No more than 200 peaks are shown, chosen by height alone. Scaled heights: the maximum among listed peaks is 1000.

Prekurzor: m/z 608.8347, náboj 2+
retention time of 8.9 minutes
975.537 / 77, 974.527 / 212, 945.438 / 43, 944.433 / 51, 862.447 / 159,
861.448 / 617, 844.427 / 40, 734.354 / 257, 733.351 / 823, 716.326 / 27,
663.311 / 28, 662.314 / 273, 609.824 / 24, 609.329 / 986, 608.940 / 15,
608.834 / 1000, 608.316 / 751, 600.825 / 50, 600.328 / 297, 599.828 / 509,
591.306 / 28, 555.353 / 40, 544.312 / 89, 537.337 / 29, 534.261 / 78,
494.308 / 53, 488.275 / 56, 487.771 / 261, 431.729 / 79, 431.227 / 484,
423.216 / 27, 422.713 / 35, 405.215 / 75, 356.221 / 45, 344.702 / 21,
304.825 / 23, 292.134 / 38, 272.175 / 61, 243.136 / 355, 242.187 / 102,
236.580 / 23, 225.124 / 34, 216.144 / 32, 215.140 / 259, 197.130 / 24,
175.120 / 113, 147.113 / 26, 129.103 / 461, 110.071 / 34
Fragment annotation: 175.12 y1 | 405.22 y3 | 662.31 y5 | 733.35 y6 | 861.45 y7 | 431.23 y7 2+ | 974.53 y8 | 487.77 y8 2+ | 544.31 y9 2+ | 243.14 b2 | 356.22 b3 | 555.35 b5 | 716.33 y6-NH3 | 844.43 y7-NH3 | 422.71 y7-NH3 2+ | 225.12 b2-H2O | 215.14 a2 | 599.83 precursor-H2O 2+ | 608.83 precursor 2+ | 242.19 int(IK) | 216.14 a2 M+1 | 423.22 y7-NH3 2+ M+1 | 431.73 y7 2+ M+1 | 488.28 y8 2+ M+1 | 600.33 precursor-H2O 2+ M+1 | 600.83 precursor-H2O 2+ M+2 | 734.35 y6 M+1 | 862.45 y7 M+1 | 975.54 y8 M+1
Candidate: ELIKAQETER
Confidence: 99%
Other candidates: none
PTMs: none
Theoretical neutral mass: 1215.6459 Da
From protein: Sensor histidine kinase (C3Y92_11320, A0A4P6HR84)
Location: 153-162
Order taken from the database: Q6-E7, T8-E9

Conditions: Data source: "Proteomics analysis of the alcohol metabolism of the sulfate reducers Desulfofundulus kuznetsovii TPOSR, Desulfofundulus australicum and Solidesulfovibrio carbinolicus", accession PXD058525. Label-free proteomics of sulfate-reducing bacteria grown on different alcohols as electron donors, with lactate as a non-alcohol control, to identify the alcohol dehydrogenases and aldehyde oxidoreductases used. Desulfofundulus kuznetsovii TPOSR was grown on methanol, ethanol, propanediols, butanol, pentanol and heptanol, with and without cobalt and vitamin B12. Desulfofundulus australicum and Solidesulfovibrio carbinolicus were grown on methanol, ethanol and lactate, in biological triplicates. Sample details: material: cells; genotype: wild type; treatment: electron donor: ethanol; dose: 20 mM; medium: sulfate basal medium with cobalt and vitamin B12; time: mid-exponential phase. Enzyme: trypsin. Spectra were acquired by HCD fragmentation; the instrument was Orbitrap Exploris 480.